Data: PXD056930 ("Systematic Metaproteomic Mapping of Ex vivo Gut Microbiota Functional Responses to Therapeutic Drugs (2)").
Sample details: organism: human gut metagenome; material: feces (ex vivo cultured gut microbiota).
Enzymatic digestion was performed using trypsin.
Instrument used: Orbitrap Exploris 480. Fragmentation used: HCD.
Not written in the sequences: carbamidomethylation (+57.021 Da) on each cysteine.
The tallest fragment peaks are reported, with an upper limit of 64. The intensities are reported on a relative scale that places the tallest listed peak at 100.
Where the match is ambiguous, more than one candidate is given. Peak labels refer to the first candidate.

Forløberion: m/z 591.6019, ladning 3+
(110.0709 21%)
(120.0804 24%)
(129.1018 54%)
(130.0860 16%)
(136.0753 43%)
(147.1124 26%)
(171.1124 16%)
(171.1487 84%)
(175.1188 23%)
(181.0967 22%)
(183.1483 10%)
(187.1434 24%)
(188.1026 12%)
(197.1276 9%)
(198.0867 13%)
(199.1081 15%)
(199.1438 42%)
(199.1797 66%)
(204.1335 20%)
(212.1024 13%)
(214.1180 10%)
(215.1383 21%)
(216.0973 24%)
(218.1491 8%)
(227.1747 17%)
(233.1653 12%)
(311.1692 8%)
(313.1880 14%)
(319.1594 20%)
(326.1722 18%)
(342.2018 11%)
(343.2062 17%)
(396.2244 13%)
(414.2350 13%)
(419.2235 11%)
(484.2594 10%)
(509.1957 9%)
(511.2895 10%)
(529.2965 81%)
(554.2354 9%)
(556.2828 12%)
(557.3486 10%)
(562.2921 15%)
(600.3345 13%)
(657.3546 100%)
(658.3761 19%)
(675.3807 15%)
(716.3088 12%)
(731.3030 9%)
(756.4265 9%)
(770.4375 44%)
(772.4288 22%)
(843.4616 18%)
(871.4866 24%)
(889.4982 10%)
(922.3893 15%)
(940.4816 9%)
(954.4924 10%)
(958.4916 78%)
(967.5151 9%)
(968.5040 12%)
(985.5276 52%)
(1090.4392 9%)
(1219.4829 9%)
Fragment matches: y1 (147.1124) | y2 (218.1491) | y5 (419.2235) | y6 (556.2828) | y7 (716.3088) | y10 (1090.4392) | y11 (1219.4829) | y13++ (731.3030) | y1-H2O (129.1018) | y1-NH3 (130.0860) | a2 (183.1483) | Imm-H (110.0709)
Candidate peptides:
- IPTLEECDVCHGSGAK, 85%
- ITPLEECDVCHGSGAK, 5%
Two adjacent residues could be the other way round.
Modified residues: only the fixed ones | Chemical formula: C72H117N21O27S2 | Calculated monoisotopic mass: 1771.7869 Da | Error: -1.7 ppm | Precursor neutral mass: 1771.784 Da | Order not fixed by the main ion series: I1-T3, L4-E5, C7-V9, G12-G14
Another precursor seems to contribute: VVNTLGAPIDGK, charge 2, m/z 592.34; its peaks: b2 (199.1438) | y2 (204.1335) | b3 (313.1880) | y3 (319.1594) | b4 (414.2350) | y5 (529.2965) | y6 (600.3345) | y7 (657.3546) | y8 (770.4375) | y9 (871.4866) | y10 (985.5276)